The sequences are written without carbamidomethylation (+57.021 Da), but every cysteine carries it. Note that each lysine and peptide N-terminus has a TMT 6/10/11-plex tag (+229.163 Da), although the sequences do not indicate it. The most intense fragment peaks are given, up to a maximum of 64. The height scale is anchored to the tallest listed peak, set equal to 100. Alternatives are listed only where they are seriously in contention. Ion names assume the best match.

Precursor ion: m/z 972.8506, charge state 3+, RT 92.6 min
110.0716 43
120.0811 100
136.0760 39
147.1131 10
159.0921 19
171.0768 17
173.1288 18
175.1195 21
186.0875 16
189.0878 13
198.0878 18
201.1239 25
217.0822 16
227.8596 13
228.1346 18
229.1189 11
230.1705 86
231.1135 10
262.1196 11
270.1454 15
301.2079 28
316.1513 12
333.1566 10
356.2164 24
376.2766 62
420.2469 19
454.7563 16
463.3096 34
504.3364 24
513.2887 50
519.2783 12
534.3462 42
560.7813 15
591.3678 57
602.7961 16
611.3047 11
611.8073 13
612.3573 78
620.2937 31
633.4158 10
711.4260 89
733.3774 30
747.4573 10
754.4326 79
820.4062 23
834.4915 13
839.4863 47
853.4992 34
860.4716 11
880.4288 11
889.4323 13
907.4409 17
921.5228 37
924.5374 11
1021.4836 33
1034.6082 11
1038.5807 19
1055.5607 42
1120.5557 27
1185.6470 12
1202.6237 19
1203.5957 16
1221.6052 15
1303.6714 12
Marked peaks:
376.2766 → y1+
504.3364 → y2+
591.3678 → y3+
754.4326 → y4+
853.4992 → y5+
924.5374 → y6+
1038.5807 → y7+
1185.6470 → y8+
301.2079 → b1+
513.2887 → b3+
612.3573 → b4+
711.4260 → b5+
839.4863 → b6+
1055.5607 → b8+
1202.6237 → b9+
1303.6714 → b10+
171.0768 → int TS-H2O
173.1288 → int SL-CO
186.0875 → int NA
189.0878 → int TS
201.1239 → int SL
217.0822 → int SE
228.1346 → int VQ
229.1189 → int LD
262.1196 → int FN
316.1513 → int SLD
333.1566 → int FNA
120.0811 → imm(F)
136.0760 → imm(Y)
230.1705 → whole tag
Possible peptides: {"APDVVQSEFTSLDLFNAVYSQK": "99%"}
Modifications: only the fixed ones
Monoisotopic mass: 2915.5322 Da
Explained intensity: 61%
Cleavages seen: 16 of 21
Source protein: Large ribosomal subunit protein mL41 (mRpL41, Q7JZM8)
Location: 103-124
Species: Drosophila melanogaster
Neutral mass: 2915.530 Da
Order not fixed by the main ion series: P2-D3, S7-E8, S11-L14

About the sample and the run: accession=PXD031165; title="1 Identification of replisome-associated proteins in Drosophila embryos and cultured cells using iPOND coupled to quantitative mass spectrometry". Source species: Drosophila melanogaster. Experimental condition: extract: iPOND streptavidin pull-down of EdU-labelled nascent chromatin; multiplexed conditions: EdU pulse and thymidine chase replicates. The digest was prepared with trypsin. For these spectra the fragmentation method was HCD.